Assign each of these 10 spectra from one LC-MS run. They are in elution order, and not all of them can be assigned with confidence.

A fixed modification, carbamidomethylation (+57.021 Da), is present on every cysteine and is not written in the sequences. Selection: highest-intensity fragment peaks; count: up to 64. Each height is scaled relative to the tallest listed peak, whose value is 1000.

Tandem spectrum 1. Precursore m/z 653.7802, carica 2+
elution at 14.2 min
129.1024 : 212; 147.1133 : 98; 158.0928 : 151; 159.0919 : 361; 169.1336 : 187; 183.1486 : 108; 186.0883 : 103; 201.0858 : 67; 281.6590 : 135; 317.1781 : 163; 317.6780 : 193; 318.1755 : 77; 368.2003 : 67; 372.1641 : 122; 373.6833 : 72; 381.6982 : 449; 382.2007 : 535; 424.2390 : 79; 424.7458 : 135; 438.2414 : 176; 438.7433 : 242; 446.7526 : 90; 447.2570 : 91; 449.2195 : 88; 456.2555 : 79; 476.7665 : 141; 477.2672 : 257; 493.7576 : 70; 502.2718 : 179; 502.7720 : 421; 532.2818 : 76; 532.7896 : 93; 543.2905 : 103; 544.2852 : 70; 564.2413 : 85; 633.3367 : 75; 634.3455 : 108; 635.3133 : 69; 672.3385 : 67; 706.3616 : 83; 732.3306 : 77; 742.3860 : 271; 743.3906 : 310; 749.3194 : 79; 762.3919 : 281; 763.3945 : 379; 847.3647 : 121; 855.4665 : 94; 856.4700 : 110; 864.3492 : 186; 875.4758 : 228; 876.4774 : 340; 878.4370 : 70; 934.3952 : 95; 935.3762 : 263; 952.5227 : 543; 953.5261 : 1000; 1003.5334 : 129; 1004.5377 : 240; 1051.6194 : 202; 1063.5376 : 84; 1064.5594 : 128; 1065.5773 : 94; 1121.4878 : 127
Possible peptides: {"NAWADNAN[Deamidated]ACAK": "fair", "NAWADN[Deamidated]ANACAK": "speculative"}
The peaks do not settle the modification site.
Protein's organism: Mus musculus
Annotation for the leading candidate:
* 129.1024 = y1-H2O
* 147.1133 = y1
* 158.0928 = a2
* 159.0919 = immonium W
* 186.0883 = b2
* 372.1641 = b3
* 449.2195 = y4
* 564.2413 = y5
* 749.3194 = y7
* 864.3492 = y8
* 935.3762 = y9
* 1121.4878 = y10

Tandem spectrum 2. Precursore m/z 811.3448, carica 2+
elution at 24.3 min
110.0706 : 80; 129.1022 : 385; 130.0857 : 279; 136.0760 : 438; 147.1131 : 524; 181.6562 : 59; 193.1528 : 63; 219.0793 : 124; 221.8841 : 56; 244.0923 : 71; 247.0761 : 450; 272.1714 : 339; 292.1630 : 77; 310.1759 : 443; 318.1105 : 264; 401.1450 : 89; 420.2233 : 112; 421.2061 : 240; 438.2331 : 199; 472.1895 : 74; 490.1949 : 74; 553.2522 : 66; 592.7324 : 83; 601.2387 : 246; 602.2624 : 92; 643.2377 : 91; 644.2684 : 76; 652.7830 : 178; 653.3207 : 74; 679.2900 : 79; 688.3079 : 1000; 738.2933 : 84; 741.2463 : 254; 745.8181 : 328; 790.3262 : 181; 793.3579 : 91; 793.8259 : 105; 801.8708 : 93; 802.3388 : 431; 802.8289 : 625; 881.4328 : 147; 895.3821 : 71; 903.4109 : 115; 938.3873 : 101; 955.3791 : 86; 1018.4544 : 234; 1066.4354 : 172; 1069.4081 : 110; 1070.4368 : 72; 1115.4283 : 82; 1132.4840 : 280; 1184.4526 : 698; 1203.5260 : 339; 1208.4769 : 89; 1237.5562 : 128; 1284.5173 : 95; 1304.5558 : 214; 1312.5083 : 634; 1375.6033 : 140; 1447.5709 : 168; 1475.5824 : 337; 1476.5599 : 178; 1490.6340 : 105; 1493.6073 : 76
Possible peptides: {"MDATANDITNDQYK and a sodium ion in place of a proton (+21.982 Da), position not fixed by the fragments": "good"}
Protein's organism: Mus musculus
Annotation:
* 129.1022 = y1-H2O
* 130.0857 = y1-NH3
* 136.0760 = immonium Y
* 147.1131 = y1
* 219.0793 = a2
* 244.0923 = internal DQ
* 247.0761 = b2
* 292.1630 = y2-H2O
* 310.1759 = y2
* 318.1105 = b3
* 401.1450 = b4-H2O
* 420.2233 = y3-H2O
* 421.2061 = y3-NH3
* 438.2331 = y3
* 472.1895 = b5-H2O
* 490.1949 = b5
* 553.2522 = y4
* 602.2624 = y10++
* 644.2684 = y11-NH3++
* 652.7830 = y11++
* 679.2900 = y12-H2O++
* 688.3079 = y12++
* 741.2463 = b7
* 745.8181 = y13++
* 802.3388 = p-H2O++
* 802.8289 = p-NH3++
* 881.4328 = y7
* 955.3791 = b9
* 1018.4544 = y8
* 1069.4081 = b10
* 1132.4840 = y9
* 1184.4526 = b11
* 1203.5260 = y10
* 1284.5173 = a12
* 1304.5558 = y11
* 1312.5083 = b12
* 1375.6033 = y12
* 1447.5709 = a13
* 1475.5824 = b13
* 1490.6340 = y13

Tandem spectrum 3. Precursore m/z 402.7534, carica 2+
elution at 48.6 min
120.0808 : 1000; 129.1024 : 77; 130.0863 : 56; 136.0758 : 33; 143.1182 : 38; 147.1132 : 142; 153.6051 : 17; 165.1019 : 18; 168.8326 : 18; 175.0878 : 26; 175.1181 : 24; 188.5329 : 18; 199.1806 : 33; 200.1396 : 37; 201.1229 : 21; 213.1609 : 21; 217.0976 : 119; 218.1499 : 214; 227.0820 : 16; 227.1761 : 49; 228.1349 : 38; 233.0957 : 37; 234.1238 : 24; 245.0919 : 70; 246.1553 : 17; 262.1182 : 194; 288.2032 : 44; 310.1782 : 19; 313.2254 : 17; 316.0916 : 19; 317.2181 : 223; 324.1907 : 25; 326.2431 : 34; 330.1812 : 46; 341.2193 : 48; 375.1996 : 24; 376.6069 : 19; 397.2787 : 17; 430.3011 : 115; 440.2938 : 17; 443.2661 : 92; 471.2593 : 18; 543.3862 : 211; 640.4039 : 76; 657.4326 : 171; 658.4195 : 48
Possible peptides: {"FNLIVAK": "firm"}
Mods: none; Protein's organism: Mus musculus; Specificity: one end was not made by the enzyme; Order not shown by the fragments: none
Annotation:
* 120.0808 = immonium F
* 129.1024 = y1-H2O
* 130.0863 = y1-NH3
* 147.1132 = y1
* 199.1806 = internal LI-CO
* 200.1396 = y2-H2O
* 201.1229 = y2-NH3
* 213.1609 = internal IV
* 218.1499 = y2
* 227.1761 = internal LI
* 228.1349 = internal NL
* 234.1238 = a2
* 245.0919 = b2-NH3
* 262.1182 = b2
* 317.2181 = y3
* 326.2431 = internal LIV
* 341.2193 = internal NLI
* 375.1996 = b3
* 397.2787 = internal LIVA
* 430.3011 = y4
* 471.2593 = b4-NH3
* 543.3862 = y5
* 640.4039 = y6-NH3
* 657.4326 = y6

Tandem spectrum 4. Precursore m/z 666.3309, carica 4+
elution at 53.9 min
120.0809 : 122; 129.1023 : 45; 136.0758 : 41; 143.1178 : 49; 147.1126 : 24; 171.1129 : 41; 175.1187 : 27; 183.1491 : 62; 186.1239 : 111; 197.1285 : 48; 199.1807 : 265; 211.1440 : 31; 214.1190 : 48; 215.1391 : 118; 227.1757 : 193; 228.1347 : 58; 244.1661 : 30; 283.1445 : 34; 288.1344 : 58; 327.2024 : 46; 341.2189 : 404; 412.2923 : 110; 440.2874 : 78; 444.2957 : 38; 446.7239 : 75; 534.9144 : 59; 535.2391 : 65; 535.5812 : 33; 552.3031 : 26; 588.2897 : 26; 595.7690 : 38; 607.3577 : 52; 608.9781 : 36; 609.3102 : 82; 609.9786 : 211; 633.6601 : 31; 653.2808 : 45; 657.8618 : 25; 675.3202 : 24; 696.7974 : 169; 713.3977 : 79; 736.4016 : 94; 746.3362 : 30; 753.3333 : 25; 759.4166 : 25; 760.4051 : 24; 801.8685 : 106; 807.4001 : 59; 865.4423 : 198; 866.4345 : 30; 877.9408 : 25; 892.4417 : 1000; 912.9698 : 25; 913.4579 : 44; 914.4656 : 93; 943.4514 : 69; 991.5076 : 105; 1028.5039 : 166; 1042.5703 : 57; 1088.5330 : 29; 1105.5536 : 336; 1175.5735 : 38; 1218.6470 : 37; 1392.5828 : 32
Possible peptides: {"EIGNLLHPSVPISN[Deamidated]DEDADNKVER": "good"}
Mods: deamidation on N14; Protein's organism: Mus musculus; Order not shown by the fragments: E1-I2, G3-H7, P8-V10, D15-A18, D19-E23
Annotation:
* 175.1187 = y1
* 215.1391 = a2
* 534.9144 = y14+++
* 595.7690 = y10++
* 653.2808 = y11++
* 696.7974 = y12++
* 753.3333 = y13++
* 759.4166 = b7-H2O
* 760.4051 = y6
* 801.8685 = y14++
* 807.4001 = y22+++
* 943.4514 = y17++
* 1042.5703 = b10-H2O
* 1392.5828 = y12

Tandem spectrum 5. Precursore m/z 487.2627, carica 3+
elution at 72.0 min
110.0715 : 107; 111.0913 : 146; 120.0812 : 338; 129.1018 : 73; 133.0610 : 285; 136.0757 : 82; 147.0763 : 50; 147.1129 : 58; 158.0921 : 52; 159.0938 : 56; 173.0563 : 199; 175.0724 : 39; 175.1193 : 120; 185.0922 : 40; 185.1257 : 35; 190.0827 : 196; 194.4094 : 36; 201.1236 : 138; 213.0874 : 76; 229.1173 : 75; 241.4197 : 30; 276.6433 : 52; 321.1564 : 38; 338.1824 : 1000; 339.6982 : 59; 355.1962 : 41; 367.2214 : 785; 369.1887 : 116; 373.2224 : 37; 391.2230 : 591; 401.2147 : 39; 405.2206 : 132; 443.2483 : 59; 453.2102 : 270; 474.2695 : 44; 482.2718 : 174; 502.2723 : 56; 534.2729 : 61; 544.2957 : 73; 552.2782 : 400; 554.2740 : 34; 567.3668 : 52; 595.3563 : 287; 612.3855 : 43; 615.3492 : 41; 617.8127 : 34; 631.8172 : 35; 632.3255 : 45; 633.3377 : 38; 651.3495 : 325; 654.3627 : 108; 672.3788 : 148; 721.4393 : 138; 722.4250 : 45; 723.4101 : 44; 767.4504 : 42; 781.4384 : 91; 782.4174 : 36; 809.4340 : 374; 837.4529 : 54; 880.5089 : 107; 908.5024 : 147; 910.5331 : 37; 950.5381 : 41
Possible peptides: {"RPDLLT[Dehydrated]MVVDYR": "good"}
Mods: dehydration on T6; Order not shown by the fragments: R1-D3
Annotation:
* 136.0757 = immonium Y
* 158.0921 = y1-NH3
* 175.1193 = y1
* 185.0922 = internal PD-CO
* 201.1236 = internal DL-CO
* 213.0874 = internal PD
* 229.1173 = internal DL
* 276.6433 = y4++
* 321.1564 = y2-NH3
* 338.1824 = y2
* 339.6982 = b6++
* 369.1887 = b3
* 405.2206 = b7++
* 453.2102 = y3
* 482.2718 = b4
* 534.2729 = y4-H2O
* 552.2782 = y4
* 595.3563 = b5
* 633.3377 = y5-H2O
* 651.3495 = y5
* 781.4384 = a7
* 809.4340 = b7
* 880.5089 = a8
* 908.5024 = b8

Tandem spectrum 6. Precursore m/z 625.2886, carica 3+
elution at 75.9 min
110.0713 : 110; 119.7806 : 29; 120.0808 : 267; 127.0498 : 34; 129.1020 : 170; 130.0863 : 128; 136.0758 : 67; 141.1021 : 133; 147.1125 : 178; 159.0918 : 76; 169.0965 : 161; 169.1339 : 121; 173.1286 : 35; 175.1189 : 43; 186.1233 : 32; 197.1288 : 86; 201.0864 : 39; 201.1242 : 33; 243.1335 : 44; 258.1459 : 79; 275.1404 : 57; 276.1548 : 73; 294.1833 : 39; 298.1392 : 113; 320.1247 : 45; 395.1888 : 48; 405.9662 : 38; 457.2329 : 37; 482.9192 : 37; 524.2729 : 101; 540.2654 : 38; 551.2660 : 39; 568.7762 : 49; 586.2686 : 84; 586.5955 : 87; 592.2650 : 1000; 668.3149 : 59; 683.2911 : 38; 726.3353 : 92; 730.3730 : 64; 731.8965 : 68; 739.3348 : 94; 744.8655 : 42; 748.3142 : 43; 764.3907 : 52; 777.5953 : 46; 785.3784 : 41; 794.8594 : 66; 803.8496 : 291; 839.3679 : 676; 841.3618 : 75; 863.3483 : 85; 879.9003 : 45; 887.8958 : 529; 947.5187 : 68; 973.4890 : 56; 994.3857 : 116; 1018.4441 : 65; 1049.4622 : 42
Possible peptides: {"VPAELEQIMDSDTFEK, carrying a sodium ion in place of a proton (+21.982 Da) at an undetermined site": "good"}
Protein's organism: Mus musculus
Annotation:
* 120.0808 = immonium F
* 129.1020 = y1-H2O
* 130.0863 = y1-NH3
* 141.1021 = internal PA-CO
* 147.1125 = y1
* 169.0965 = internal PA
* 169.1339 = a2
* 197.1288 = b2
* 201.0864 = internal AE
* 243.1335 = internal EL
* 258.1459 = y2-H2O
* 276.1548 = y2
* 298.1392 = internal PAE
* 524.2729 = y4
* 540.2654 = internal PAELE
* 592.2650 = y15+++
* 726.3353 = y6
* 739.3348 = y12++
* 794.8594 = y13-H2O++
* 803.8496 = y13++
* 839.3679 = y14++
* 863.3483 = y7
* 887.8958 = y15++
* 994.3857 = y8

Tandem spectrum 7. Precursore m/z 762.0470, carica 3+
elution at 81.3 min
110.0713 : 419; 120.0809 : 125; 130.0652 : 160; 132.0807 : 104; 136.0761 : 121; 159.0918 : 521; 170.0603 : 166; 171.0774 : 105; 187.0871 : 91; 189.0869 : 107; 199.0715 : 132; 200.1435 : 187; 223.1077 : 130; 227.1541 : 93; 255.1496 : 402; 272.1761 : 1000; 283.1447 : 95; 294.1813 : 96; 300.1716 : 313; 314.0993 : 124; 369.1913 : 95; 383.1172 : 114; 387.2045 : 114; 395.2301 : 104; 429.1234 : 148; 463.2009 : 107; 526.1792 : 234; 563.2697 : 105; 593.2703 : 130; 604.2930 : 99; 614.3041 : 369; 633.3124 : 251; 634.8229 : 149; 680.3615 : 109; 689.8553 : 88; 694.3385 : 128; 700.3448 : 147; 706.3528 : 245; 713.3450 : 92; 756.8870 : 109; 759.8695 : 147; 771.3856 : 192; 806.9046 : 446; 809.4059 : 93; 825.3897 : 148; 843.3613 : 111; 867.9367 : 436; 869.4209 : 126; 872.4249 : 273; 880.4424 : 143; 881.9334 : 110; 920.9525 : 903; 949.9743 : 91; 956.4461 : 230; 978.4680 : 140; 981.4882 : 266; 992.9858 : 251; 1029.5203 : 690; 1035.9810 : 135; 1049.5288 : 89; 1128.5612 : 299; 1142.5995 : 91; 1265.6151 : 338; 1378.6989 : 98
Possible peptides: {"WLSYPETQHIPLSQHMLGF": "good"}
Mods: none; Protein's organism: Mus musculus; Specificity: one end was not made by the enzyme; Order not shown by the fragments: P5-H9, P11-Q14, H15-L17, G18-F19
Annotation:
* 110.0713 = immonium H
* 120.0809 = immonium F
* 136.0761 = immonium Y
* 159.0918 = immonium W
* 223.1077 = y2
* 272.1761 = a2
* 300.1716 = b2
* 369.1913 = b3-H2O
* 387.2045 = b3
* 593.2703 = internal PETQH
* 604.2930 = y5
* 633.3124 = y16+++
* 694.3385 = internal PLSQHM
* 706.3528 = internal PETQHI
* 867.9367 = y15++
* 992.9858 = y17++
* 1029.5203 = y9
* 1049.5288 = y18++
* 1142.5995 = y10

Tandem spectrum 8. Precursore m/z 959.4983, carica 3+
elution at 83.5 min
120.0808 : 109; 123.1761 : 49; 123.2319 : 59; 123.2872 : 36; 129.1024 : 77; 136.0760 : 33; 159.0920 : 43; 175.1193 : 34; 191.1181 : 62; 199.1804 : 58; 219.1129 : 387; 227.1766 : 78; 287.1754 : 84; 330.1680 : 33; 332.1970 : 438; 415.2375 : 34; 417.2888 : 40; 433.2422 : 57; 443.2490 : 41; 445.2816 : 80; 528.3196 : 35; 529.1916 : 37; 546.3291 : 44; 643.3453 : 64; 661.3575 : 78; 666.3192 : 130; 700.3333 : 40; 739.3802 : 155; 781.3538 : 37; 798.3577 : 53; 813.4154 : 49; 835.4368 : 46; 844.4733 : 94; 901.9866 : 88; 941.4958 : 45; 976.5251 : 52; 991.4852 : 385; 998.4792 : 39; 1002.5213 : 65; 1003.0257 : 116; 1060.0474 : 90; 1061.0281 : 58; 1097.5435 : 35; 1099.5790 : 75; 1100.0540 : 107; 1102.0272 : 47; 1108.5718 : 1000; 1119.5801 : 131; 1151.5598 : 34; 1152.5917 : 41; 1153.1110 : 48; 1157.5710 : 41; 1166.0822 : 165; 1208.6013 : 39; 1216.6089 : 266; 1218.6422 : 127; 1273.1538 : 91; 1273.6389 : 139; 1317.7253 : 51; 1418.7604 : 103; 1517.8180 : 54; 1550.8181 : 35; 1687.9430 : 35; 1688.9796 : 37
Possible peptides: {"FAILTDPN[Deamidated]SNDGLVTVVKPIDFETNR": "fair", "FAILTDPNSN[Deamidated]DGLVTVVKPIDFETNR": "speculative"}
The peaks do not settle the modification site.
Protein's organism: Mus musculus
Annotation for the leading candidate:
* 120.0808 = immonium F
* 175.1193 = y1
* 191.1181 = a2
* 199.1804 = internal IL-CO
* 219.1129 = b2
* 227.1766 = internal IL
* 330.1680 = internal LTD
* 332.1970 = b3
* 417.2888 = a4
* 443.2490 = internal ILTD
* 445.2816 = b4
* 528.3196 = b5-H2O
* 529.1916 = internal PN[Deamidated]SND
* 546.3291 = b5
* 643.3453 = b6-H2O
* 661.3575 = b6
* 666.3192 = y5
* 781.3538 = y6
* 844.4733 = y15++
* 901.9866 = y16++
* 991.4852 = y8
* 1002.5213 = y18++
* 1003.0257 = y18++ 13C
* 1060.0474 = y19++
* 1099.5790 = y20-H2O++
* 1100.0540 = y20-NH3++
* 1108.5718 = y20++
* 1119.5801 = y9
* 1157.5710 = y21-NH3++
* 1166.0822 = y21++
* 1216.6089 = y22++
* 1218.6422 = y10
* 1273.1538 = y23++
* 1317.7253 = y11
* 1418.7604 = y12
* 1517.8180 = y13
* 1687.9430 = y15

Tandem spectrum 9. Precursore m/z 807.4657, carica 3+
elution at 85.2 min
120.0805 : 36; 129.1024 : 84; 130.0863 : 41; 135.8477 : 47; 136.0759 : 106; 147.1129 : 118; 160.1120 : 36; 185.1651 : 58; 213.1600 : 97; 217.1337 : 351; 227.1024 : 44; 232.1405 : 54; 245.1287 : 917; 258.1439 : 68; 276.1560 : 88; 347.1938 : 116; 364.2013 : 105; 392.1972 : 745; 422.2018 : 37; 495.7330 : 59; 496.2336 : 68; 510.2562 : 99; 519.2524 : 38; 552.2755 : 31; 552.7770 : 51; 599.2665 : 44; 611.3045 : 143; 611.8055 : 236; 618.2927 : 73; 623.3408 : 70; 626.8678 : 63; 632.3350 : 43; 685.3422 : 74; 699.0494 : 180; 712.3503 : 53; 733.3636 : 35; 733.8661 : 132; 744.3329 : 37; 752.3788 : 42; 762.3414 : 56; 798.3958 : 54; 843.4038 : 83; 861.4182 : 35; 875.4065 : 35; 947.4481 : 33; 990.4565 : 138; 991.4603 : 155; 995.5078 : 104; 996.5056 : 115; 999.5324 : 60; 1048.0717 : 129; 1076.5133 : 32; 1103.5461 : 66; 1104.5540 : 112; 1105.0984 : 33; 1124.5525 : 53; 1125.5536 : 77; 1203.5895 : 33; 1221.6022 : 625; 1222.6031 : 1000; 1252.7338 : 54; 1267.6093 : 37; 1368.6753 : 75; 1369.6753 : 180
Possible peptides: {"IVLPPEYPMKPPSIILLTAN[Deamidated]GR": "speculative"}
Annotation:
* 136.0759 = immonium Y
* 185.1651 = a2
* 213.1600 = b2
* 232.1405 = y2
* 519.2524 = y5
* 626.8678 = y12++
* 632.3350 = y6
* 699.0494 = y19+++
* 999.5324 = y18++
* 1048.0717 = y19++
* 1252.7338 = y12

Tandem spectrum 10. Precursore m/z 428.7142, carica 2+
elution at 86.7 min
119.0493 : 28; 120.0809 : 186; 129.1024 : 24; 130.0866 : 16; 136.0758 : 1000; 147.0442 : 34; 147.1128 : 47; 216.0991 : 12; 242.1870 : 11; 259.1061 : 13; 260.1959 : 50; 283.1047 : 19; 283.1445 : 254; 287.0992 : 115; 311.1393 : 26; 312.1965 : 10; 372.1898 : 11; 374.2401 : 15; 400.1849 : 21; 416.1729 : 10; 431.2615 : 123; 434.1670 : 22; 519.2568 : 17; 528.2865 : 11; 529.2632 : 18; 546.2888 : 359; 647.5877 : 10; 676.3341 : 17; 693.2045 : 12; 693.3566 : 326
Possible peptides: {"YFDGNLK": "firm"}
Mods: none; Protein's organism: Mus musculus; Specificity: one end was not made by the enzyme; Order not shown by the fragments: none
Annotation:
* 120.0809 = immonium F
* 129.1024 = y1-H2O
* 130.0866 = y1-NH3
* 136.0758 = immonium Y
* 147.1128 = y1
* 242.1870 = y2-H2O
* 260.1959 = y2
* 283.1445 = a2
* 287.0992 = internal DGN
* 311.1393 = b2
* 374.2401 = y3
* 400.1849 = internal DGNL
* 431.2615 = y4
* 434.1670 = internal FDGN
* 529.2632 = y5-NH3
* 546.2888 = y5
* 676.3341 = y6-NH3
* 693.3566 = y6

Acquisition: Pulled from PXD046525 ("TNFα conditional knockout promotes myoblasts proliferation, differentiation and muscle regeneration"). Organism: Mus musculus. Sample conditions: material: primary myoblasts; genotype: floxed control (Tnf flox); time: 2 days differentiation; extract: cytoplasmic protein fraction. The proteins were cleaved with trypsin. Instrument: Orbitrap Exploris 480 (fragmentation by HCD).